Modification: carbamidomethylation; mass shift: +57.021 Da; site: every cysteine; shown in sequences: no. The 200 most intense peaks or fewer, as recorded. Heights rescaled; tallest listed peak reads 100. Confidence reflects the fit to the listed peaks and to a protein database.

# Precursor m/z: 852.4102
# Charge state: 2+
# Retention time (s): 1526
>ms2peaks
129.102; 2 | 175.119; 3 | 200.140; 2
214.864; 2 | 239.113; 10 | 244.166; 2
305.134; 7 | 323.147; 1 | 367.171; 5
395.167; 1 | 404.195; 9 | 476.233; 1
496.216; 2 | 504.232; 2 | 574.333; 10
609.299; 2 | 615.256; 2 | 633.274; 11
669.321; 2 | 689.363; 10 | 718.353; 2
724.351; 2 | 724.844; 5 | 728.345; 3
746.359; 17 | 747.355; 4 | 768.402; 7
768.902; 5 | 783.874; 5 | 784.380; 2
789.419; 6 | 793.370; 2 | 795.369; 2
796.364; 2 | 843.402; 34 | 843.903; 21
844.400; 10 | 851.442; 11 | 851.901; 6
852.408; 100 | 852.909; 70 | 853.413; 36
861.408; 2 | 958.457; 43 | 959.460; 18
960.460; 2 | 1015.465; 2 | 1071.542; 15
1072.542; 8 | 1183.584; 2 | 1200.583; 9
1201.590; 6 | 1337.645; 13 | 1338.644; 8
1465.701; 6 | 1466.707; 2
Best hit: HTQHELPGDDLTQGR
Match confidence: firm
Formula: C70H110N24O26; Error: +2.1 ppm; Intensity explained: 83%
Peak labels:
175.12  y1+
239.11  b2+
367.17  b3+
395.17  QHE internal
476.23  a4+
496.22  TQHE internal
504.23  b4+
574.33  y5+
615.26  b5-H2O+
633.27  b5+
669.32  y12++
689.36  y6+
724.35  y13-H2O++
724.84  y13-NH3++
728.35  b6-H2O+
746.36  b6+
783.87  y14++
784.38  y14++ isotope
843.40  b7+
844.40  b7+ isotope
852.41  precursor++
852.91  precursor++ isotope
853.41  precursor++ 2nd isotope
861.41  y8+
958.46  y9+
959.46  y9+ isotope
960.46  y9+ 2nd isotope
1015.47  b9+
1071.54  y10+
1072.54  y10+ isotope
1200.58  y11+
1201.59  y11+ isotope
1337.65  y12+
1338.64  y12+ isotope
1465.70  y13+
1466.71  y13+ isotope

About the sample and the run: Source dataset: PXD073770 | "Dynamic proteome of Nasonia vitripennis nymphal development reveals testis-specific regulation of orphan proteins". In terms of species, the sample is from Nasonia vitripennis. Cleavage enzyme: trypsin. For these measurements the instrument was Q Exactive HF.